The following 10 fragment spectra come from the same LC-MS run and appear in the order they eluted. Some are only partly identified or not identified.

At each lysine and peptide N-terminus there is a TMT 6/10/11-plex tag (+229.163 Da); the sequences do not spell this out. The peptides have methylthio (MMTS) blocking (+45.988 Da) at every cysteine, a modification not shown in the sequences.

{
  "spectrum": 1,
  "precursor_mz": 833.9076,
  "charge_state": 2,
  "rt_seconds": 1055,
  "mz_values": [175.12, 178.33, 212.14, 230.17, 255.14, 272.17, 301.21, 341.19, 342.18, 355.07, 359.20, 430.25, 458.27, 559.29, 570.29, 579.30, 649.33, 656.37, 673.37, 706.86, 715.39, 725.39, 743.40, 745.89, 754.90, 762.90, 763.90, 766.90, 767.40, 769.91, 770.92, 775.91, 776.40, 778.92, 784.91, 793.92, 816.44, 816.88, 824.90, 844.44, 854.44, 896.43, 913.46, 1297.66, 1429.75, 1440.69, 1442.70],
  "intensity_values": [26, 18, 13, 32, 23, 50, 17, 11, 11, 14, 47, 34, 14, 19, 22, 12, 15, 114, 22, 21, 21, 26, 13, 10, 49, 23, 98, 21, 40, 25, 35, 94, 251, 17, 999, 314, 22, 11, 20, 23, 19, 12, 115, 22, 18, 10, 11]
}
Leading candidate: AEERES[+79.9663]PTVSPR, probability 0.99
Peaks accounted for: 175.12 = y(1), 272.17 = y(2), 359.20 = y(3), 458.27 = y(4), 656.37 = y(6), 301.21 = b(1), 430.25 = b(2), 559.29 = b(3), 715.39 = b(4), 844.44 = b(5), 255.14 = y(2)-17, 341.19 = y(3)-18, 342.18 = y(3)-17, 725.39 = y(7)-98, 854.44 = y(8)-98, 570.29 = y(10)-98(2+), 913.46 = b(6)-98, 1297.66 = b(10)-98, 649.33 = b(10)-98(2+), 816.44 = a(5), 784.91 = precursor-98(2+), 824.90 = precursor-18(2+), 230.17 = cleaved tag

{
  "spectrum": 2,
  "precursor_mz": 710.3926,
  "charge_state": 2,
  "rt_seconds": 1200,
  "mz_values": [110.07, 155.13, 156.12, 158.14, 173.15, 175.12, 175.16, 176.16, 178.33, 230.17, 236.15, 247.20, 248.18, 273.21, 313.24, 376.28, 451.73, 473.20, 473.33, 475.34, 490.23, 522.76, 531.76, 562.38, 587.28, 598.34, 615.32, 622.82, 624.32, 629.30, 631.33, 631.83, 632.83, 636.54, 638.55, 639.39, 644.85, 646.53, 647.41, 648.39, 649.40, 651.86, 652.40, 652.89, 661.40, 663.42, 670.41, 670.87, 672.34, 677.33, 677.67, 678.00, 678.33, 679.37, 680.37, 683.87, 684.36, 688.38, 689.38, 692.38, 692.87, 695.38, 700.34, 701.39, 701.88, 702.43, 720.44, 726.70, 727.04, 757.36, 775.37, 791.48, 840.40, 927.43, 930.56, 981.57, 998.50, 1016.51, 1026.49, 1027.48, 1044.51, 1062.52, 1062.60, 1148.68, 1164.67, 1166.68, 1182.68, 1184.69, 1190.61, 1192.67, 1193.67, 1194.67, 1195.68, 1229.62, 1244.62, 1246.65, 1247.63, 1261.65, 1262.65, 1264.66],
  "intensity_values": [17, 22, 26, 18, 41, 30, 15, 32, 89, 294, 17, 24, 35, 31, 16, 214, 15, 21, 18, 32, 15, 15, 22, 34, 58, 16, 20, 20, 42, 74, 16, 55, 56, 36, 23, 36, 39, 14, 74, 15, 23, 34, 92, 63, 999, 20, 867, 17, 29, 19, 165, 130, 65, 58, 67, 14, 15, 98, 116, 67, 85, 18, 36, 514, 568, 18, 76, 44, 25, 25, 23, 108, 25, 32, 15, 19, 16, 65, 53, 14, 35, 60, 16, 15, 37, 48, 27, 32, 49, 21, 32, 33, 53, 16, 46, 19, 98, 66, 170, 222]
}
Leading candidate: Y[+79.9663]RAGTSVK, probability 0.99
Peaks accounted for: 376.28 = y(1), 475.34 = y(2), 562.38 = y(3), 663.42 = y(4), 720.44 = y(5), 791.48 = y(6), 473.20 = b(1), 629.30 = b(2), 700.34 = b(3), 757.36 = b(4), 1044.51 = b(7), 522.76 = b(7)(2+), 702.43 = y(5)-18, 930.56 = y(7)-17, 840.40 = b(5)-18, 927.43 = b(6)-18, 1026.49 = b(7)-18, 1027.48 = b(7)-17, 672.34 = a(3), 1016.51 = a(7), 661.40 = precursor-98(2+), 701.39 = precursor-18(2+), 701.88 = precursor-17(2+), 230.17 = cleaved tag

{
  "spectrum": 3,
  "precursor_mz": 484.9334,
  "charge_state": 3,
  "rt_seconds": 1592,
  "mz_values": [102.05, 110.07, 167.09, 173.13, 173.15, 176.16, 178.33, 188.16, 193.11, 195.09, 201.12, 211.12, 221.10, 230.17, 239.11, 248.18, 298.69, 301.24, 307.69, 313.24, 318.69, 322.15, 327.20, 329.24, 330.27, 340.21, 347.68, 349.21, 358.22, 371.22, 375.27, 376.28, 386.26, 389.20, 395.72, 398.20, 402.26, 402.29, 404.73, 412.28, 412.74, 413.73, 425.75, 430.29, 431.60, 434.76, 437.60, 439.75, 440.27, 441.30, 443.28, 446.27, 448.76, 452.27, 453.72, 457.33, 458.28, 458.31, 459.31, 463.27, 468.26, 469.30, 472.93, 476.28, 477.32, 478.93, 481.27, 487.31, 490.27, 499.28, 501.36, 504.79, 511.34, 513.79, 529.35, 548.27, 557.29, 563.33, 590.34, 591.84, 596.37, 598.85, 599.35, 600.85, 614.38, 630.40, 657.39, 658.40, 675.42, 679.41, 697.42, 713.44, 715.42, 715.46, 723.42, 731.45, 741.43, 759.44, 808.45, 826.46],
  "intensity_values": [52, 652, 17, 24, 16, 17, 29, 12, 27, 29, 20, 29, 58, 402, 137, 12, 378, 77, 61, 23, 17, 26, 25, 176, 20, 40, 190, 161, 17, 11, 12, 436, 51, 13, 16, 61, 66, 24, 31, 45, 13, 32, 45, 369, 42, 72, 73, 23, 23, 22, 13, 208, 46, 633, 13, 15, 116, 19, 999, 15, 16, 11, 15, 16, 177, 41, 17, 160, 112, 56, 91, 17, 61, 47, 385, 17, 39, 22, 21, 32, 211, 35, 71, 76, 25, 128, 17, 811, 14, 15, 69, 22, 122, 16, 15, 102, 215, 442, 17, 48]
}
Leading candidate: VTVETHT[+79.9663]K, probability 0.98
Peaks accounted for: 376.28 = y(1), 557.29 = y(2), 347.68 = y(3)(2+), 398.20 = y(4)(2+), 329.24 = b(1), 430.29 = b(2), 529.35 = b(3), 658.40 = b(4), 759.44 = b(5), 448.76 = b(6)(2+), 459.31 = y(2)-98, 596.37 = y(3)-98, 298.69 = y(3)-98(2+), 697.42 = y(4)-98, 349.21 = y(4)-98(2+), 389.20 = y(4)-18(2+), 826.46 = y(5)-98, 413.73 = y(5)-98(2+), 453.72 = y(5)-18(2+), 463.27 = y(6)-98(2+), 513.79 = y(7)-98(2+), 412.28 = b(2)-18, 511.34 = b(3)-18, 741.43 = b(5)-18, 439.75 = b(6)-18(2+), 490.27 = b(7)-98(2+), 301.24 = a(1), 402.29 = a(2), 501.36 = a(3), 630.40 = a(4), 731.45 = a(5), 452.27 = precursor-98(3+), 478.93 = precursor-18(3+), 173.13 = internal-TV-28, 201.12 = internal-TV, 211.12 = internal-TH-28, 221.10 = internal-TH-18, 239.11 = internal-TH, 102.05 = Imm-E, 110.07 = Imm-H, 230.17 = cleaved tag

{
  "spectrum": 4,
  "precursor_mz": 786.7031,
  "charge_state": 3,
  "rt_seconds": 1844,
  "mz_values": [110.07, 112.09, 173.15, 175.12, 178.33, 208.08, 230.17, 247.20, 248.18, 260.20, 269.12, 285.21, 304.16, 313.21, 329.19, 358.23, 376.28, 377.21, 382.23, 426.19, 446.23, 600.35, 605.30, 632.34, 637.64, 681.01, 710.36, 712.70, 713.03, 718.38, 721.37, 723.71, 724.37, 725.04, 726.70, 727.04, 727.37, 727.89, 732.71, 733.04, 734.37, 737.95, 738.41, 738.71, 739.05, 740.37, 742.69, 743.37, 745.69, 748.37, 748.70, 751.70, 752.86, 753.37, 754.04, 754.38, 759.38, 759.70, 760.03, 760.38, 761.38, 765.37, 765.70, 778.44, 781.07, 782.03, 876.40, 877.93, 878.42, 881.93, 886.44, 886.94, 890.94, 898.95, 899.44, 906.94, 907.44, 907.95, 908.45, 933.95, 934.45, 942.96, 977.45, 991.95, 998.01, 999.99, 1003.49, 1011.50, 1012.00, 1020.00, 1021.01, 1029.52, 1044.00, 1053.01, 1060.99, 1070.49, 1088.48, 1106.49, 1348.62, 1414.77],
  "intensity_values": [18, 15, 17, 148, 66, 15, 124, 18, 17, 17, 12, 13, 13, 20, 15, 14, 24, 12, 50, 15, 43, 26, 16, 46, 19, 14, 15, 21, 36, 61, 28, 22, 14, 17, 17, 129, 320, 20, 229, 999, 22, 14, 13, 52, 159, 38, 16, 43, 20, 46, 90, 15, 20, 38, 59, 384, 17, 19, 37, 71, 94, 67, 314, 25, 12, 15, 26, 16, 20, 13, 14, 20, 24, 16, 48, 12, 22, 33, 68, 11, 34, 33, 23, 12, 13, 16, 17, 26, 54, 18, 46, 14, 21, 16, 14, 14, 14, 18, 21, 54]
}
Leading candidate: M[+15.9949]S[+79.9663]PGRRLEETDESQLER, probability 0.90
Peaks accounted for: 175.12 = y(1), 304.16 = y(2), 632.34 = y(5), 761.38 = y(6), 876.40 = y(7), 977.45 = y(8), 1106.49 = y(9), 1348.62 = y(11), 752.86 = y(12)(2+), 907.95 = y(15)(2+), 377.21 = b(1), 743.37 = y(6)-18, 1088.48 = y(9)-18, 898.95 = y(15)-18(2+), 899.44 = y(15)-17(2+), 446.23 = b(2)-98, 754.04 = precursor-98(3+), 765.37 = precursor-64(3+), 112.09 = Imm-R-17, 230.17 = cleaved tag, 908.45 = y(15)(2+) isotope

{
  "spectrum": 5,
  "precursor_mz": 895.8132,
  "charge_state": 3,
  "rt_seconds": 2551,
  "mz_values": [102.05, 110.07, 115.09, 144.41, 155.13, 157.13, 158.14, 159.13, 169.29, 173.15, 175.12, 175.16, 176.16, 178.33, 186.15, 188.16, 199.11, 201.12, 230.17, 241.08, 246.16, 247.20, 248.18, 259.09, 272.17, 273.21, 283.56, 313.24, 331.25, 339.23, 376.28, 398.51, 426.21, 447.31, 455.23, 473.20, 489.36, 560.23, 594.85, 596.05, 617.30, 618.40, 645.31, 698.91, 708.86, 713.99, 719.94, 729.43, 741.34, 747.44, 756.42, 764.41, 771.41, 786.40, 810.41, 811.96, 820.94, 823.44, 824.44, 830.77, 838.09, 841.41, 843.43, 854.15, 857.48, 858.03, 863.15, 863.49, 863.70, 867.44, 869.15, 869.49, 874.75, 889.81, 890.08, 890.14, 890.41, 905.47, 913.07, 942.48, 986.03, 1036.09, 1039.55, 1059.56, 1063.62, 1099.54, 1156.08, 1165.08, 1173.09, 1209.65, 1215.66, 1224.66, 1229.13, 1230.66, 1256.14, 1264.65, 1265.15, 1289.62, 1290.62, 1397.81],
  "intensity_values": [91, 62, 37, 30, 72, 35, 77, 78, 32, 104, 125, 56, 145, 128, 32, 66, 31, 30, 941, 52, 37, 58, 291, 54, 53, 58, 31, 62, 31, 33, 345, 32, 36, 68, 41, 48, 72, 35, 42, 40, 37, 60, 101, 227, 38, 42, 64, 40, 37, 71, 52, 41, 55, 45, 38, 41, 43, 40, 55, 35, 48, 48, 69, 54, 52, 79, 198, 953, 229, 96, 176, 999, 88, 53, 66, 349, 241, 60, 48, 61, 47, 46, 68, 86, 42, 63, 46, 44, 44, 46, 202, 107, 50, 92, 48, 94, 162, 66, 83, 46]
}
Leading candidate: Y[+79.9663]SQKEDKYEEEIK, probability 0.99
Peaks accounted for: 376.28 = y(1), 489.36 = y(2), 618.40 = y(3), 747.44 = y(4), 1039.55 = y(6), 698.91 = y(7)(2+), 756.42 = y(8)(2+), 820.94 = y(9)(2+), 473.20 = b(1), 560.23 = b(2), 1289.62 = b(6), 645.31 = b(6)(2+), 905.47 = b(8)(2+), 729.43 = y(4)-18, 863.15 = precursor-98(3+), 889.81 = precursor-18(3+), 890.14 = precursor-17(3+), 102.05 = Imm-E, 230.17 = cleaved tag, 1290.62 = b(6) isotope

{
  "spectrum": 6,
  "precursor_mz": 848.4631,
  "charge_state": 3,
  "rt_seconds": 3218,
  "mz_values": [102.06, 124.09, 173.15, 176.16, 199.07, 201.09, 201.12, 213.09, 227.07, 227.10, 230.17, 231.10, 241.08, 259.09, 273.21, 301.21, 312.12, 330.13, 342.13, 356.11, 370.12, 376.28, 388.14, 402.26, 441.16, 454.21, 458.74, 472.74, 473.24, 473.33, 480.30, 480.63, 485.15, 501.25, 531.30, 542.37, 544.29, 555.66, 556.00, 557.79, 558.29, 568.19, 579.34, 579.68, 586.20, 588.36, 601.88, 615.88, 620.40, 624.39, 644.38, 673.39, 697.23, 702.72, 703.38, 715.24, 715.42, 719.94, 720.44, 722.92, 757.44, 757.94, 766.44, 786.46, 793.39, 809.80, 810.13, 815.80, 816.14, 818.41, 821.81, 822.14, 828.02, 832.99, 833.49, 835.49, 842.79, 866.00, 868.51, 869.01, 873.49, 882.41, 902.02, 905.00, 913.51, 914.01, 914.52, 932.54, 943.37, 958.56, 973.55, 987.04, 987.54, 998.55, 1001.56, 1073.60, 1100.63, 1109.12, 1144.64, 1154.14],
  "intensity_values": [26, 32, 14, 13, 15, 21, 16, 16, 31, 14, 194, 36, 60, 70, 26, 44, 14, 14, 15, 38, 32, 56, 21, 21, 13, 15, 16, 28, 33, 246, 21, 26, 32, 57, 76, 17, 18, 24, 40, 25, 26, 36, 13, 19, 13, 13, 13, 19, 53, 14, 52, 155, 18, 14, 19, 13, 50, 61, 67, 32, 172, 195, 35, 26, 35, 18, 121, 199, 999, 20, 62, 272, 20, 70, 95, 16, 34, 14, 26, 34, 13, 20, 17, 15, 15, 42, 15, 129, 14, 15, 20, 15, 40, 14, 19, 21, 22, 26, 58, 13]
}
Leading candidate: ATEIAASKDVS[+79.9663]PSQFPK, probability 0.99
Peaks accounted for: 376.28 = y(1), 473.33 = y(2), 620.40 = y(3), 835.49 = y(5), 932.54 = y(6), 301.21 = b(1), 402.26 = b(2), 531.30 = b(3), 644.38 = b(4), 715.42 = b(5), 786.46 = b(6), 873.49 = b(7), 615.88 = b(8)(2+), 673.39 = b(9)(2+), 722.92 = b(10)(2+), 914.52 = y(6)-18, 1001.56 = y(7)-98, 1100.63 = y(8)-98, 866.00 = y(12)-98(2+), 757.44 = b(11)-98(2+), 913.51 = b(14)-98(2+), 987.04 = b(15)-98(2+), 273.21 = a(1), 815.80 = precursor-98(3+), 842.79 = precursor-17(3+), 102.06 = Imm-E, 230.17 = cleaved tag, 757.94 = b(11)-98(2+) isotope

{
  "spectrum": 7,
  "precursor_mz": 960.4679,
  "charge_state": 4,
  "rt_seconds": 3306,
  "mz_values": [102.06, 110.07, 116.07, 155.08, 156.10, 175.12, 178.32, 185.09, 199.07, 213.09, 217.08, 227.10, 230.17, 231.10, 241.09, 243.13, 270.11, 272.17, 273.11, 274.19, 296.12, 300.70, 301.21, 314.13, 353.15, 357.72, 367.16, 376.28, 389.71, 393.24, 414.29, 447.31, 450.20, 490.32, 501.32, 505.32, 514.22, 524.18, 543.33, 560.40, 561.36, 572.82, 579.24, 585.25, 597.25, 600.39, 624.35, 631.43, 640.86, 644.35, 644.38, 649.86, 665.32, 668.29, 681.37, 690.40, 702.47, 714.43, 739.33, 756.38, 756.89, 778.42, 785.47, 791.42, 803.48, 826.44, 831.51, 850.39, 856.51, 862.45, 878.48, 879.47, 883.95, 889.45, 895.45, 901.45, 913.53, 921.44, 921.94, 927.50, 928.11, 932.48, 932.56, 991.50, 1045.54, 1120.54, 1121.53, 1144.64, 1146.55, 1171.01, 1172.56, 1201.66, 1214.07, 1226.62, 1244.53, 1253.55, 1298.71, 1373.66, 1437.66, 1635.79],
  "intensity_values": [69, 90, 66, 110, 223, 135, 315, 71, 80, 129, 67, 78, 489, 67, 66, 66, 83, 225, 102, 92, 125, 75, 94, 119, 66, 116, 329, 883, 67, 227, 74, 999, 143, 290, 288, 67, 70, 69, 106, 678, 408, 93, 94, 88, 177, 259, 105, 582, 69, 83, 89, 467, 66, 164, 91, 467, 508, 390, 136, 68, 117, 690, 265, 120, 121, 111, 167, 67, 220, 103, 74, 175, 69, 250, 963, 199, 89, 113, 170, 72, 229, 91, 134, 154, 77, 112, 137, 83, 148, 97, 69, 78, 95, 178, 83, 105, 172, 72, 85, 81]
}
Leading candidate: ALETM[+15.9949]AEQTTDVVHS[+79.9663]PSTDTTPGPDTEAALAK, probability 0.45 / ALETM[+15.9949]AEQT[+79.9663]TDVVHSPSTDTTPGPDTEAALAK, probability 0.15 / ALETM[+15.9949]AEQTTDVVHSPSTDTT[+79.9663]PGPDTEAALAK, probability 0.10 / ALETM[+15.9949]AEQTT[+79.9663]DVVHSPSTDTTPGPDTEAALAK, probability 0.10 / anything else, probability 0.20
The peaks do not settle the modification site.
Peaks accounted for, taking the likeliest candidate: 376.28 = y(1), 447.31 = y(2), 560.40 = y(3), 631.43 = y(4), 702.47 = y(5), 831.51 = y(6), 932.56 = y(7), 1144.64 = y(9), 572.82 = y(9)(2+), 1201.66 = y(10), 1298.71 = y(11), 649.86 = y(11)(2+), 301.21 = b(1), 414.29 = b(2), 543.33 = b(3), 644.38 = b(4), 791.42 = b(5), 862.45 = b(6), 991.50 = b(7), 640.86 = y(11)-18(2+), 927.50 = b(7)-64, 270.11 = internal-GPD, 296.12 = internal-PDT-18, 314.13 = internal-PDT, 367.16 = internal-PGPD, 514.22 = internal-PDTEA, 585.25 = internal-PDTEAA, 597.25 = internal-PGPDTE, 102.06 = Imm-E, 110.07 = Imm-H, 230.17 = cleaved tag

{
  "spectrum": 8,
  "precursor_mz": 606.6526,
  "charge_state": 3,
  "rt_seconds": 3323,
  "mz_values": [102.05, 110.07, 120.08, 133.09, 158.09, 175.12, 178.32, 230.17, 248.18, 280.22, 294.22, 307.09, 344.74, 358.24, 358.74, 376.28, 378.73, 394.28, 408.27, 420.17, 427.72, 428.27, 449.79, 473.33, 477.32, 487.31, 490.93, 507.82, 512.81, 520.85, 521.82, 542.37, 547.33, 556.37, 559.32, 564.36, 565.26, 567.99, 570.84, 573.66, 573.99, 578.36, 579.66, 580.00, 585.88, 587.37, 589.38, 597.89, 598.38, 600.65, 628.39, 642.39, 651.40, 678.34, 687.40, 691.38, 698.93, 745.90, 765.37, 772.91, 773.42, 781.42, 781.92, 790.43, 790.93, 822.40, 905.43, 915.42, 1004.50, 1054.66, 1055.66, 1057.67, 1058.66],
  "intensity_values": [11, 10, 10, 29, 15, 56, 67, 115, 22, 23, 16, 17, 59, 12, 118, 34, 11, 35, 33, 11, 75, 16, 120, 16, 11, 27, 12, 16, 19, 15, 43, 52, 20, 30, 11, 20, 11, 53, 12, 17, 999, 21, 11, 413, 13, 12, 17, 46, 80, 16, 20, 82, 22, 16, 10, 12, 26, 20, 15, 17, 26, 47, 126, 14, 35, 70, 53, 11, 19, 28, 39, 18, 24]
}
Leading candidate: KEVT[+79.9663]GSIQLCR, probability 0.99
Peaks accounted for: 175.12 = y(1), 565.26 = y(4), 678.34 = y(5), 765.37 = y(6), 822.40 = y(7), 294.22 = b(1)(2+), 358.74 = b(2)(2+), 408.27 = b(3)(2+), 691.38 = b(8)(2+), 158.09 = y(1)-17, 307.09 = y(2)-17, 420.17 = y(3)-17, 905.43 = y(8)-98, 1004.50 = y(9)-98, 449.79 = b(4)-98(2+), 521.82 = b(6)-98(2+), 578.36 = b(7)-98(2+), 642.39 = b(8)-98(2+), 698.93 = b(9)-98(2+), 573.99 = precursor-98(3+), 600.65 = precursor-18(3+), 102.05 = Imm-E, 230.17 = cleaved tag

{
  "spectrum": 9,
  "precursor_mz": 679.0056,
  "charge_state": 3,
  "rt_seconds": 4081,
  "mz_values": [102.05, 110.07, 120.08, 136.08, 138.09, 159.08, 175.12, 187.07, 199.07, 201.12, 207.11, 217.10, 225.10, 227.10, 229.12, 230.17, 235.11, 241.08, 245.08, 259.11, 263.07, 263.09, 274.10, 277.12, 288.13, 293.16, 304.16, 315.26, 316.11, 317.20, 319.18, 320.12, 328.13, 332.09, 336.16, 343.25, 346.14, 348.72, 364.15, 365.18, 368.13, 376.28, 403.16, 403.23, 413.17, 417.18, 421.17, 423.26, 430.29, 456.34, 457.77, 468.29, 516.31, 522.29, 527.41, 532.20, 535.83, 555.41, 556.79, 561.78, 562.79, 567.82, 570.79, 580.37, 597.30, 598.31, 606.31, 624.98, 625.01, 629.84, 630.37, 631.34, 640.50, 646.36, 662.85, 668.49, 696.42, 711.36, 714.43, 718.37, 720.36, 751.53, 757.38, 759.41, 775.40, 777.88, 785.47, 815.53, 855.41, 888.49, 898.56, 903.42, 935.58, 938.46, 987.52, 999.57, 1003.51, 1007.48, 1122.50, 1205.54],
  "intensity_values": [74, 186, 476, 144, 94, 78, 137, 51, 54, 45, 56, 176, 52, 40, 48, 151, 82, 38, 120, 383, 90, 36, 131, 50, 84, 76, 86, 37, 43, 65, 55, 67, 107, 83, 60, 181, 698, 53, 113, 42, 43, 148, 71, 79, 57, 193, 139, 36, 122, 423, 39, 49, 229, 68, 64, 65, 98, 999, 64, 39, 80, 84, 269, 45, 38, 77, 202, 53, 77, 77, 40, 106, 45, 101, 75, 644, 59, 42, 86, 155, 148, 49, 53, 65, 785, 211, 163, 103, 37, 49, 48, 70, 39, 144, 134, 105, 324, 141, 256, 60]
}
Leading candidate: IIVIM[+15.9949]DS[+79.9663]YGSDLVER, probability 0.99
Peaks accounted for: 175.12 = y(1), 304.16 = y(2), 403.23 = y(3), 516.31 = y(4), 631.34 = y(5), 718.37 = y(6), 775.40 = y(7), 938.46 = y(8), 343.25 = b(1), 456.34 = b(2), 555.41 = b(3), 668.49 = b(4), 815.53 = b(5), 757.38 = y(7)-18, 1007.48 = y(9)-98, 1122.50 = y(10)-98, 751.53 = b(5)-64, 999.57 = b(7)-98, 315.26 = a(1), 527.41 = a(3), 640.50 = a(4), 102.05 = Imm-E, 136.08 = Imm-Y, 230.17 = cleaved tag

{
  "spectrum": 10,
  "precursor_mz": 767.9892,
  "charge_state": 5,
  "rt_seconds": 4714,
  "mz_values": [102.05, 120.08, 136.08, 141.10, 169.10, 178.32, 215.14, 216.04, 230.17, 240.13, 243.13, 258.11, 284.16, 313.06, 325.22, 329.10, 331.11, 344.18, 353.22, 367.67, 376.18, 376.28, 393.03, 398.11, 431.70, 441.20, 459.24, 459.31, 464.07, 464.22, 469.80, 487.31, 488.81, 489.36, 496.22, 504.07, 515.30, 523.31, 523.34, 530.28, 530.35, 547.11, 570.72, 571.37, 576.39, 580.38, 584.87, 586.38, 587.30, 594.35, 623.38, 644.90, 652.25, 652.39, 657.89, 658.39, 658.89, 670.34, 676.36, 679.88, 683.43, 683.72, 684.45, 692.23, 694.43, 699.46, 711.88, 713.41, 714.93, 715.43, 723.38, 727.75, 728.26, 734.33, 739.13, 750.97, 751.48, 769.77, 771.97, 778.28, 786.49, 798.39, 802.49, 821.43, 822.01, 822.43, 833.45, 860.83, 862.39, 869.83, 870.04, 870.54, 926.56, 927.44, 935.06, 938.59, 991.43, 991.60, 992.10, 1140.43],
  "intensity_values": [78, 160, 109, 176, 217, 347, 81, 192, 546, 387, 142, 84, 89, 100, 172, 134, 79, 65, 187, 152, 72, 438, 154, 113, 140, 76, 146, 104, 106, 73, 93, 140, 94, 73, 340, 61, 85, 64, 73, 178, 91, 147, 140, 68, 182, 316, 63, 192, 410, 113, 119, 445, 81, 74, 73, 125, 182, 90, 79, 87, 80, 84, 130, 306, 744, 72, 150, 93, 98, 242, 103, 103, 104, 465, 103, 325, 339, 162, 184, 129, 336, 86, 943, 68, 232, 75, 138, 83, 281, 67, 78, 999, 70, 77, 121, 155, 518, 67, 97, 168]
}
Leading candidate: NDAGM[+15.9949]QECY[+79.9663]ATLSVLEPAAIVEKPESIK, probability 0.95
Peaks accounted for: 376.28 = y(1), 489.36 = y(2), 576.39 = y(3), 353.22 = y(4)(2+), 802.49 = y(5), 580.38 = y(6)(2+), 644.90 = y(7)(2+), 694.43 = y(8)(2+), 750.97 = y(9)(2+), 786.49 = y(10)(2+), 822.01 = y(11)(2+), 870.54 = y(12)(2+), 935.06 = y(13)(2+), 991.60 = y(14)(2+), 459.24 = b(2), 530.28 = b(3), 587.30 = b(4), 734.33 = b(5), 862.39 = b(6), 991.43 = b(7), 1140.43 = b(8), 571.37 = y(6)-18(2+), 670.34 = b(5)-64, 798.39 = b(6)-64, 927.44 = b(7)-64, 141.10 = internal-PA-28, 169.10 = internal-PA, 215.14 = internal-TL, 240.13 = internal-PAA, 243.13 = internal-LE, 258.11 = internal-QE, 393.03 = internal-CY[+79.9663], 459.31 = internal-EK-28, 464.07 = internal-CY[+79.9663]A, 487.31 = internal-EK, 586.38 = internal-VEK, 683.43 = internal-VEKP, 699.46 = internal-IVEK, 102.05 = Imm-E, 136.08 = Imm-Y, 216.04 = Imm-Y(ph), 230.17 = cleaved tag, 751.48 = y(9)(2+) isotope, 992.10 = y(14)(2+) isotope

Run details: Sample source (organism): Mus musculus. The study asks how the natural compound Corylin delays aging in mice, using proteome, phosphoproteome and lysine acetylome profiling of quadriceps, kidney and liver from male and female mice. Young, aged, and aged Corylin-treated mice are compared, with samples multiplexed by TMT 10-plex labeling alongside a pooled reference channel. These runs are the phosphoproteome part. Experimental condition: strain: C57BL/6J; material: quadriceps muscle; extract: TiO2 phosphopeptide enrichment (acetyl-lysine flow-through); sex: male; mixed groups: young, aged, aged + Corylin, pooled reference. Digestion: trypsin. These spectra were measured on Orbitrap Fusion Lumos.